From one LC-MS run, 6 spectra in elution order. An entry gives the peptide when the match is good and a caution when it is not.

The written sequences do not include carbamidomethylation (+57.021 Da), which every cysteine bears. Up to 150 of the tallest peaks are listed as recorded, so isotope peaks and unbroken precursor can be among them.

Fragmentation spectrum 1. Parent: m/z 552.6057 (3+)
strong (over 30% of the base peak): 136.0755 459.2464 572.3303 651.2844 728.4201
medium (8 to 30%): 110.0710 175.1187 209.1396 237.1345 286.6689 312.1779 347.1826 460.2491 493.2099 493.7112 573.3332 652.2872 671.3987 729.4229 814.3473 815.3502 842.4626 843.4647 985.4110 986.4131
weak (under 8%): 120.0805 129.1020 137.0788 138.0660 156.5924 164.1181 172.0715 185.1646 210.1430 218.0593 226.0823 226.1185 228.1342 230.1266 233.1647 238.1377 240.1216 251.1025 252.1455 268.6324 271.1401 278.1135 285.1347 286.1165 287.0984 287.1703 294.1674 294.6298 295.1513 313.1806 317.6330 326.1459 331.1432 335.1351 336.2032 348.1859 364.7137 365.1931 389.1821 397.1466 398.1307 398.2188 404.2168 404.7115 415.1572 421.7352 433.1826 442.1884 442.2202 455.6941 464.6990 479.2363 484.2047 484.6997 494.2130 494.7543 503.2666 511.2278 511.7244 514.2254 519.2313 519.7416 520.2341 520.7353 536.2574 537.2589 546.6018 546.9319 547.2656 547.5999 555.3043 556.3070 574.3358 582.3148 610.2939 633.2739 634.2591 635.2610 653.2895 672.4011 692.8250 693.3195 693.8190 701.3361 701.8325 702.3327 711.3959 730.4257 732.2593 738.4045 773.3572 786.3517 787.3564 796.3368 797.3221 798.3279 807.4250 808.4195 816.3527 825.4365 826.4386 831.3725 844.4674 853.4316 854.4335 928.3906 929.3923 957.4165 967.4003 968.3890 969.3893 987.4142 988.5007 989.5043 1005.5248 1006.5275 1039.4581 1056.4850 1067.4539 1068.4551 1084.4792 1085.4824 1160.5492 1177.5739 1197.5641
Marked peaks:
* 110.0710 = H immonium
* 120.0805 = F immonium
* 136.0755 = Y immonium
* 137.0788 = Y immonium M+1
* 156.5924 = y2++
* 172.0715 = int. NG
* 175.1187 = y1+
* 209.1396 = a2+
* 210.1430 = a2+ M+1
* 228.1342 = int. VQ
* 230.1266 = y3++
* 237.1345 = b2+
* 238.1377 = b2+ M+1
* 240.1216 = b4++
* 268.6324 = b5++
* 271.1401 = int. NGV
* 278.1135 = int. YN
* 285.1347 = int. FH
* 286.6689 = y4++
* 287.0984 = int. NGD
* 287.1703 = y4++ M+1
* 294.1674 = y2-H2O+
* 295.1513 = y2-NH3+
* 312.1779 = y2+
* 313.1806 = y2+ M+1
* 317.6330 = b6-NH3++
* 326.1459 = b6++
* 335.1351 = int. YNG
* 336.2032 = y5++
* 347.1826 = b3-H2O+
* 348.1859 = b3-H2O+ M+1
* 364.7137 = y6++
* 365.1931 = b3+
* 398.2188 = int. LFH
* 415.1572 = int. QNGD
* 421.7352 = y7++
* 442.2202 = y3-NH3+
* 455.6941 = b8-H2O++
* 459.2464 = y3+
* 460.2491 = y3+ M+1
* 464.6990 = b8++
* 479.2363 = b4+
* 484.2047 = b9-H2O++
* 484.6997 = b9-NH3++
* 493.2099 = b9++
* 493.7112 = b9++ M+1
* 494.2130 = b9++ M+2
* 494.7543 = y8-NH3++
* 503.2666 = y8++
* 519.2313 = b5-NH3+
* 536.2574 = b5+
* 537.2589 = b5+ M+1
* 546.6018 = precursor-H2O+++
* 546.9319 = precursor-NH3+++
* 547.2656 = precursor-NH3+++ M+1
* 547.5999 = precursor-NH3+++ M+2
* 555.3043 = y4-NH3+
* 556.3070 = y4-NH3+ M+1
* 572.3303 = y4+
* 573.3332 = y4+ M+1
* 574.3358 = y4+ M+2
* 633.2739 = b6-H2O+
* 634.2591 = b6-NH3+
* 635.2610 = b6-NH3+ M+1
* 651.2844 = b6+
* 652.2872 = b6+ M+1
* 653.2895 = b6+ M+2
* 671.3987 = y5+
* 672.4011 = y5+ M+1
* 701.3361 = y12-H2O++
* 701.8325 = y12-NH3++
* 702.3327 = y12-NH3++ M+1
* 711.3959 = y6-NH3+
* 728.4201 = y6+
* 729.4229 = y6+ M+1
* 730.4257 = y6+ M+2
* 786.3517 = a7+
* 787.3564 = a7+ M+1
* 796.3368 = b7-H2O+
* 797.3221 = b7-NH3+
* 798.3279 = b7-NH3+ M+1
* 814.3473 = b7+
* 815.3502 = b7+ M+1
* 816.3527 = b7+ M+2
* 825.4365 = y7-NH3+
* 826.4386 = y7-NH3+ M+1
* 842.4626 = y7+
* 843.4647 = y7+ M+1
* 844.4674 = y7+ M+2
* 928.3906 = b8+
* 929.3923 = b8+ M+1
* 957.4165 = a9+
* 967.4003 = b9-H2O+
* 968.3890 = b9-NH3+
* 969.3893 = b9-NH3+ M+1
* 985.4110 = b9+
* 986.4131 = b9+ M+1
* 987.4142 = b9+ M+2
* 988.5007 = y8-NH3+
* 989.5043 = y8-NH3+ M+1
* 1005.5248 = y8+
* 1006.5275 = y8+ M+1
* 1056.4850 = a10+
* 1067.4539 = b10-NH3+
* 1068.4551 = b10-NH3+ M+1
* 1084.4792 = b10+
* 1085.4824 = b10+ M+1
* 1160.5492 = y10-NH3+
* 1177.5739 = y10+
* 1197.5641 = b11+
Shortlist:
1. HVQNGDYNGVLFHR - confident, 99%
Matched intensity: 91%

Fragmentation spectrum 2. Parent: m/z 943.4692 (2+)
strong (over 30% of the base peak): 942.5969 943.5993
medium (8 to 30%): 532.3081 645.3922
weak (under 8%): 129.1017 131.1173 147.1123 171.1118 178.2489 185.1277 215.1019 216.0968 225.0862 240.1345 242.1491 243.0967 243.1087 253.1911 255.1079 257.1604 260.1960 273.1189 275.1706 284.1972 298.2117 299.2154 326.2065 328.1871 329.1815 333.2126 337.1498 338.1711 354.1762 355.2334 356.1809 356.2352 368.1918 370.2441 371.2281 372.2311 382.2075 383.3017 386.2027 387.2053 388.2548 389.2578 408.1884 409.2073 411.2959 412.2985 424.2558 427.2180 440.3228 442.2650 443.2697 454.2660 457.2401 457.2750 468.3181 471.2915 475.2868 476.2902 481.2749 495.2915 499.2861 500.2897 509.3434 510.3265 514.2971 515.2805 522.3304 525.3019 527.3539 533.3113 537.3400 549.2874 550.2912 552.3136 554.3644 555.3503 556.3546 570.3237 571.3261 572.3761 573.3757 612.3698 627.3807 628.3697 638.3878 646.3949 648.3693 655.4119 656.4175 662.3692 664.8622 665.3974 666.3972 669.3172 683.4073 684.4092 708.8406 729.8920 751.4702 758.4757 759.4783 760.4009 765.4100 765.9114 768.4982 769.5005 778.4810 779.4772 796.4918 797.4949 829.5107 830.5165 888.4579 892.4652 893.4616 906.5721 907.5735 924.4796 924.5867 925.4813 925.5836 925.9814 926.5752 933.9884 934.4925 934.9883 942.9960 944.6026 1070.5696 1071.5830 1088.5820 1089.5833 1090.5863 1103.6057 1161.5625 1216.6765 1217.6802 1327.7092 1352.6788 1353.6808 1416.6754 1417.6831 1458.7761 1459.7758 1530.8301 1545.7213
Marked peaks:
* 242.1491 = b2+
* 708.8406 = y13++
* 760.4009 = y6+
* 888.4579 = y7+
* 1161.5625 = y10+
* 1352.6788 = y13-CH4SO+
* 1353.6808 = y13-CH4SO+ M+1
* 1416.6754 = y13+
* 1417.6831 = y13+ M+1
* 1545.7213 = y14+
Shortlist:
1. LQVEPASGTDQPVM(ox)LER - fairly confident, 90%
Matched intensity: 3%

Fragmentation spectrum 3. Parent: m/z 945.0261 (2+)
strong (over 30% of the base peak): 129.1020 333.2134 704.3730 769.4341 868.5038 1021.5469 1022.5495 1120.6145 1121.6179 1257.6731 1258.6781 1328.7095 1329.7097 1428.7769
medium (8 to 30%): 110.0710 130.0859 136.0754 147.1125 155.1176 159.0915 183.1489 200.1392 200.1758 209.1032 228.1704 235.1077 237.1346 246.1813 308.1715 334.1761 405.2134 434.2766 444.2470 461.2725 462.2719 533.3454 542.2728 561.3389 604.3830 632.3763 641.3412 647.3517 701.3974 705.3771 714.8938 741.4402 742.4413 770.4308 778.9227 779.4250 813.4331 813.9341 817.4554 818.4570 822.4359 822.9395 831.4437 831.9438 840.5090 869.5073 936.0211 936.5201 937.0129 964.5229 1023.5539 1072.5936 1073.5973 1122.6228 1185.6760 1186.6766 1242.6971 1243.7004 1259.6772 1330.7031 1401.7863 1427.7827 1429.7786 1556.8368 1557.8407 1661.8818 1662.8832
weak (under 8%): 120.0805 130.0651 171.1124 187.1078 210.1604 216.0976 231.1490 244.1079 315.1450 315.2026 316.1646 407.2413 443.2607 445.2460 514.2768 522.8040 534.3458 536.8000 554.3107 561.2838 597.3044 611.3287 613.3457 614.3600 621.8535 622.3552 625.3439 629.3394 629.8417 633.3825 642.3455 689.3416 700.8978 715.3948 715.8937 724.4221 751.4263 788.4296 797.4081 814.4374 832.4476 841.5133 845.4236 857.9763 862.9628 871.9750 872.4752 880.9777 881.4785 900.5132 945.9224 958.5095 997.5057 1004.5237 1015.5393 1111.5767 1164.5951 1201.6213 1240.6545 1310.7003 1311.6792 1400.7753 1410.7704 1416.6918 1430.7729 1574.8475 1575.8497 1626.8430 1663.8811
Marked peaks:
* 110.0710 = H immonium
* 120.0805 = F immonium
* 129.1020 = y1-H2O+
* 130.0859 = y1-NH3+
* 147.1125 = y1+
* 159.0915 = W immonium
* 171.1124 = int. VA
* 187.1078 = int. VS
* 200.1758 = a2+
* 209.1032 = int. AH
* 210.1604 = b2-H2O+
* 216.0976 = int. QS
* 228.1704 = b2+
* 235.1077 = int. SF
* 237.1346 = int. HV
* 244.1079 = int. GW
* 246.1813 = y2+
* 308.1715 = int. VAH
* 315.1450 = int. WQ
* 315.2026 = b3+
* 316.1646 = int. VSF-H2O
* 333.2134 = y3+
* 334.1761 = int. VSF
* 405.2134 = int. SFVA
* 407.2413 = int. VAHV
* 443.2607 = y4-H2O+
* 444.2470 = y4-NH3+
* 445.2460 = y4-NH3+ M+1
* 461.2725 = y4+
* 462.2719 = y4+ M+1
* 533.3454 = a5+
* 534.3458 = a5+ M+1
* 536.8000 = b10++
* 561.3389 = b5+
* 604.3830 = a6+
* 613.3457 = b12-NH3++
* 614.3600 = b6-H2O+
* 621.8535 = b12++
* 622.3552 = b12++ M+1
* 629.3394 = y11++
* 629.8417 = y11++ M+1
* 632.3763 = b6+
* 633.3825 = b6+ M+1
* 647.3517 = y5+
* 704.3730 = y6+
* 705.3771 = y6+ M+1
* 714.8938 = b13++
* 715.3948 = b13++ M+1
* 715.8937 = b13++ M+2
* 741.4402 = a7+
* 742.4413 = a7+ M+1
* 751.4263 = b7-H2O+
* 769.4341 = b7+
* 770.4308 = b7+ M+1
* 778.9227 = b14++
* 779.4250 = b14++ M+1
* 813.4331 = b15-H2O++
* 813.9341 = b15-H2O++ M+1
* 814.4374 = b15-H2O++ M+2
* 817.4554 = y7+
* 818.4570 = y7+ M+1
* 822.4359 = b15++
* 822.9395 = b15++ M+1
* 831.4437 = y15++
* 831.9438 = y15++ M+1
* 832.4476 = y15++ M+2
* 840.5090 = a8+
* 841.5133 = a8+ M+1
* 862.9628 = b16-H2O++
* 868.5038 = b8+
* 869.5073 = b8+ M+1
* 871.9750 = b16++
* 872.4752 = b16++ M+1
* 880.9777 = y16++
* 881.4785 = y16++ M+1
* 936.0211 = precursor-H2O++
* 936.5201 = precursor-NH3++
* 964.5229 = y8+
* 1004.5237 = y9-NH3+
* 1021.5469 = y9+
* 1022.5495 = y9+ M+1
* 1023.5539 = y9+ M+2
* 1072.5936 = b10+
* 1073.5973 = b10+ M+1
* 1120.6145 = y10+
* 1121.6179 = y10+ M+1
* 1122.6228 = y10+ M+2
* 1185.6760 = b11+
* 1186.6766 = b11+ M+1
* 1240.6545 = y11-NH3+
* 1242.6971 = b12+
* 1243.7004 = b12+ M+1
* 1257.6731 = y11+
* 1258.6781 = y11+ M+1
* 1259.6772 = y11+ M+2
* 1310.7003 = y12-H2O+
* 1311.6792 = y12-NH3+
* 1328.7095 = y12+
* 1329.7097 = y12+ M+1
* 1330.7031 = y12+ M+2
* 1400.7753 = a13+
* 1410.7704 = b13-H2O+
* 1427.7827 = y13+
* 1428.7769 = b13+
* 1429.7786 = b13+ M+1
* 1430.7729 = b13+ M+2
* 1556.8368 = b14+
* 1557.8407 = b14+ M+1
* 1574.8475 = y14+
* 1575.8497 = y14+ M+1
* 1626.8430 = b15-NH3+
* 1661.8818 = y15+
* 1662.8832 = y15+ M+1
* 1663.8811 = y15+ M+2
Shortlist:
1. KVSFVAHVGFLGWQSVK - confident, 99%
Matched intensity: 87%

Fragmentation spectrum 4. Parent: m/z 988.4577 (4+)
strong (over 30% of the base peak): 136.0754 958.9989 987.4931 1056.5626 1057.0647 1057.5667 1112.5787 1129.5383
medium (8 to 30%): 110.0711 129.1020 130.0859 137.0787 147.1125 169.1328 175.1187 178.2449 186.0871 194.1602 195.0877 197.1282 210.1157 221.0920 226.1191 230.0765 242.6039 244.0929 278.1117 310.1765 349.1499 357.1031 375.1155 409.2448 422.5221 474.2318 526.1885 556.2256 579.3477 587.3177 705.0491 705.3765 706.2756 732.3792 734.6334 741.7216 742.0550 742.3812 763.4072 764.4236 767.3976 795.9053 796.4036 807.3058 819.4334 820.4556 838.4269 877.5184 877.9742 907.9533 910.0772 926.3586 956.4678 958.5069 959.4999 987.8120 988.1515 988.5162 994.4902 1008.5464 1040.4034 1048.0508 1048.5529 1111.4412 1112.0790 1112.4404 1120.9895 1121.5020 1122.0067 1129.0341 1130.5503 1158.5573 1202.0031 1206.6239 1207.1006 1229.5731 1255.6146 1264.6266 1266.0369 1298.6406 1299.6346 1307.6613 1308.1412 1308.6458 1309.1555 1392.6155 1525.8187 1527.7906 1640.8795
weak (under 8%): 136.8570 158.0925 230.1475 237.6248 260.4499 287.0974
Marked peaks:
* 110.0711 = H immonium
* 129.1020 = y1-H2O+
* 130.0859 = y1-NH3+
* 136.0754 = Y immonium
* 137.0787 = Y immonium M+1
* 147.1125 = y1+
* 186.0871 = int. GAG
* 230.0765 = b2+
* 244.0929 = int. DGA
* 287.0974 = b3+
* 310.1765 = y2+
* 349.1499 = int. GQY
* 409.2448 = y3+
* 474.2318 = int. PVYN
* 526.1885 = b6-NH3+
* 579.3477 = y5+
* 587.3177 = int. PVYNI
* 706.2756 = b7+
* 764.4236 = y7+
* 877.5184 = y8+
* 926.3586 = b9+
* 1040.4034 = b10+
* 1111.4412 = b11+
* 1112.4404 = b11+ M+1
Shortlist:
1. NDGAGQYGYNAYSNGDQPVYNIHNSM(ox)VQLNAGIVYK - fairly confident, 90%
Matched intensity: 26%

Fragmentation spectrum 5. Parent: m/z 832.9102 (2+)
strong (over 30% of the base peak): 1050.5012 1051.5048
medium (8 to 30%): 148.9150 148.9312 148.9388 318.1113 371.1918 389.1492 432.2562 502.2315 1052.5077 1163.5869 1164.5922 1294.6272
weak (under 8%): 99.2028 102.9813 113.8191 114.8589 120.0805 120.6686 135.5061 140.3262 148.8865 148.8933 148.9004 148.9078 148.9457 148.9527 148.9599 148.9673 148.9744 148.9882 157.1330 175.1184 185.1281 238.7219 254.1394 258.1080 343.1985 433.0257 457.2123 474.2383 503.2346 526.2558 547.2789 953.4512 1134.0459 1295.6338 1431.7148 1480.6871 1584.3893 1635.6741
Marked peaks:
* 120.0805 = F immonium
* 157.1330 = a2+
* 175.1184 = y1+
* 185.1281 = b2+
* 258.1080 = int. AGE
* 318.1113 = int. GEM
* 343.1985 = a4+
* 371.1918 = b4+
* 389.1492 = int. AGEM
* 432.2562 = y4+
* 474.2383 = a5+
* 502.2315 = b5+
* 503.2346 = b5+ M+1
* 547.2789 = y5+
* 953.4512 = y8+
* 1050.5012 = y9+
* 1051.5048 = y9+ M+1
* 1052.5077 = y9+ M+2
* 1163.5869 = y10+
* 1164.5922 = y10+ M+1
* 1294.6272 = y11+
* 1295.6338 = y11+ M+1
* 1480.6871 = y13+
Shortlist:
1. IAGEMLPCVFDVSAR - confident, 99%
Matched intensity: 68%

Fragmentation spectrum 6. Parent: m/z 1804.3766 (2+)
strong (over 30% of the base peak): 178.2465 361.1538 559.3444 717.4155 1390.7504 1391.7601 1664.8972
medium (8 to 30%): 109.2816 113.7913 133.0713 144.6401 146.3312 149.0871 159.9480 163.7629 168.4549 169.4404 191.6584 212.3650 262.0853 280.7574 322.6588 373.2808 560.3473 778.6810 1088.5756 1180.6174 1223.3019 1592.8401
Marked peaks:
* 262.0853 = b2+
* 361.1538 = b3+
* 559.3444 = y5+
* 560.3473 = y5+ M+1
* 717.4155 = y7+
* 1180.6174 = y12+
* 1390.7504 = y14+
* 1391.7601 = y14+ M+1
* 1592.8401 = y16+
Shortlist:
1. M(ox)NVAYGTGDDPTTYSEIIATTPISGTAFGTPTTLK - tentative, 60%

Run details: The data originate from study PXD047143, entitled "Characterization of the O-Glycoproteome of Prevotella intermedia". Organism(s): Prevotella intermedia ATCC 25611 = DSM 20706. The peptides result from digestion with trypsin. Data were collected on Orbitrap Fusion Lumos.